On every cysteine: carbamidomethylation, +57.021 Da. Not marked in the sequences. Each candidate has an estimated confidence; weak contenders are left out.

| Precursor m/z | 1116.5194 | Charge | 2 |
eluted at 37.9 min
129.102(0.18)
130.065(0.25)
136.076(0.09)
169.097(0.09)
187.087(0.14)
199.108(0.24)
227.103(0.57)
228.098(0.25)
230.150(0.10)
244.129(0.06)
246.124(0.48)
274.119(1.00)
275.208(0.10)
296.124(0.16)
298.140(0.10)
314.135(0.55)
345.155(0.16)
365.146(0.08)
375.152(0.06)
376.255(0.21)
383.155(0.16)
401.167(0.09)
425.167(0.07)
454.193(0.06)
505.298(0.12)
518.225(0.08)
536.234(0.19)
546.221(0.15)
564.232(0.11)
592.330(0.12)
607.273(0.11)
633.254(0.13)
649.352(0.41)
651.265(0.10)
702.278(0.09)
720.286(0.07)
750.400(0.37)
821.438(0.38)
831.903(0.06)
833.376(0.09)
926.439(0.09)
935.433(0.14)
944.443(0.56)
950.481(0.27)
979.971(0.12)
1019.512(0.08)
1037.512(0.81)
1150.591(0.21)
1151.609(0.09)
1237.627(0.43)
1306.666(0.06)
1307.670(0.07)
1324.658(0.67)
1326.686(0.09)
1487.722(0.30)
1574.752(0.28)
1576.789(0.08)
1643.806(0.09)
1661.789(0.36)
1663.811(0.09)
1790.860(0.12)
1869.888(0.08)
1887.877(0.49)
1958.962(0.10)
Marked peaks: 274.119 = b2; 1037.512 = y10; 1324.658 = y13; 227.103 = int PE; 944.443 = y18++; 314.135 = int PES; 1887.877 = y18; 246.124 = a2; 1237.627 = y12; 649.352 = y6; 821.438 = y8; 750.400 = y7; 1661.789 = y16; 1487.722 = y14; 1574.752 = y15; 950.481 = y9; 199.108 = int PE-CO; 376.255 = y3; 1150.591 = y11; 129.102 = y1-H2O; 345.155 = b3; 296.124 = int PES-H2O; 935.433 = y18-H2O++; 505.298 = y4; 979.971 = y19++; 592.330 = y5; 564.232 = int PESSY; 275.208 = y2; 230.150 = int TK; 298.140 = int APE; 651.265 = int PESSYS; 169.097 = int AP; 401.167 = int PESS; 136.076 = immonium Y; 425.167 = int SSYS; 375.152 = int TGSE
Candidate sequences:
- SWAPESSYSSISEATGSETKK [high]
Modified residues: none
Backbone bonds with an ion: 17 of 20
Protein match: Platelet-activating factor acetylhydrolase IB subunit beta (PAFAH1B1, P43034)
Protein positions: 283-303

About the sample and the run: The sample material stems from Homo sapiens. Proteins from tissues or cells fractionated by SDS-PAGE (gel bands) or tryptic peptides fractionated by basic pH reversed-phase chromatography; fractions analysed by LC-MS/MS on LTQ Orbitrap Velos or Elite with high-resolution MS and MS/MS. The sample: clinical group: histologically normal; time: adult; material: monocytes; extract: basic reversed-phase peptide fractionation; method: basic reversed-phase fractionation, LTQ Orbitrap Elite; fraction: 17. These are HCD spectra.